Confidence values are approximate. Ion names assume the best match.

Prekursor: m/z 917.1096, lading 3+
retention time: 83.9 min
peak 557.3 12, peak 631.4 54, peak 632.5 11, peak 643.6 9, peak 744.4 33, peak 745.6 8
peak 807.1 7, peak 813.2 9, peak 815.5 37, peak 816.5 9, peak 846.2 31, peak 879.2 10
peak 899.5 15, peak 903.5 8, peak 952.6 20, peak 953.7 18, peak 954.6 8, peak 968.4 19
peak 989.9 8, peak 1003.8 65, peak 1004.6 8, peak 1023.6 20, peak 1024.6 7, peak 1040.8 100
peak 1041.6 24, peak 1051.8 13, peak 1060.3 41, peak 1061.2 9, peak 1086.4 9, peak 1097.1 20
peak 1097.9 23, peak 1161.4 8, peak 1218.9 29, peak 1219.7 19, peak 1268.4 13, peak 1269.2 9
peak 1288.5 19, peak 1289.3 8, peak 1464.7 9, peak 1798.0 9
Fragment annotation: no assignments
Candidate: no reliable match
Observed mass: 2748.307 Da

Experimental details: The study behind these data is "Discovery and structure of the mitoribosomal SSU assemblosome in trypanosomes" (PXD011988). The analysed material came from Trypanosoma brucei brucei TREU927. Conditions of this sample: strain: TREU927; material: affinity-purified mitoribosomal small subunit assembly intermediate. Protease: trypsin. Tandem mass spectra were obtained on LTQ Orbitrap Elite. Fragments were measured at unit resolution, so match them within 0.5 m/z.